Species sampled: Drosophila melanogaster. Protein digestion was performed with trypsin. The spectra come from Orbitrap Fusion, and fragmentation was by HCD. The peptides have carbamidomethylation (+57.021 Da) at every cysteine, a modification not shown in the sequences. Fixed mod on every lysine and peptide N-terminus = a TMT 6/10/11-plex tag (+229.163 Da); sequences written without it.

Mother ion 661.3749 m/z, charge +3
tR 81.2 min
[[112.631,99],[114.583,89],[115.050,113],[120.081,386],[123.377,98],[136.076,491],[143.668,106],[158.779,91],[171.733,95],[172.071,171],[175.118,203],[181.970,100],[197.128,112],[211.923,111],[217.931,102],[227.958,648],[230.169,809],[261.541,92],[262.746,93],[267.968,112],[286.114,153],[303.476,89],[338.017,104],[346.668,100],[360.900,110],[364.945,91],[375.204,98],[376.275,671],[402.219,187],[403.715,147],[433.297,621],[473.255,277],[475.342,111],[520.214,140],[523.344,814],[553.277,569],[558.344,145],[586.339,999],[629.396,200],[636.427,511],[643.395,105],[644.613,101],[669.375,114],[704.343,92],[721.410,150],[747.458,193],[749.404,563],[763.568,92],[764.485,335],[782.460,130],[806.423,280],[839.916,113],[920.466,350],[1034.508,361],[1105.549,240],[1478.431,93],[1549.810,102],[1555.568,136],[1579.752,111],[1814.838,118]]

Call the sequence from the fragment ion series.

The precursor appears at m/z 661.3749 with charge 3+; its neutral mass is 1981.103 Da.

y series, C-terminal residue first, counted from water plus a proton (19.018):
y1 376.275: +357.257 = K(+229.16)
y2 523.344: +147.069 = F
y3 636.427: +113.083 = L/I
y4 764.485: +128.058 = Q
From the last y ion to the intact peptide (MH+): 1217.63 = an open gap

Here is the b series, read from the N-terminus and starting from a proton (1.007):
b2 402.219: +401.212 = possibly D + G, after taking off the terminal +229.16
b3 473.255: +71.036 = A
b4 586.339: +113.084 = L/I
b5 749.404: +163.065 = Y
b6 806.423: +57.019 = G
b? 920.466: +114.043 = a gap consistent with N, or G + G
b? 1034.508: +114.042 = N
b? 1105.549: +71.041 = A

Between the cleavages of b 1105.549 and y 764.485, by the precursor mass: 113.08 = L/I

These singly charged ions give only part of the sequence: {401.212}ALYG{114.043}NALQLFK. L is written for L/I.

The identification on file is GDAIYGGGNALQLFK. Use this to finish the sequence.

401.212 = (+229.16)-GD (calculated 401.211)
114.043 = GG (calculated 114.043)
Total: 1981.104 Da calculated, 1981.103 Da from the precursor.

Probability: 99%
Fragment annotation:
mz,ion
115.050,internal GG
120.081,imm F
136.076,imm Y
172.071,internal GN
230.169,whole tag
286.114,internal GGGN
376.275,y1
402.219,b2
473.255,b3
523.344,y2
558.344,a4
586.339,b4
636.427,y3
721.410,a5
747.458,y4-NH3
749.404,b5
764.485,y4
806.423,b6
920.466,b8
1034.508,b9
1105.549,b10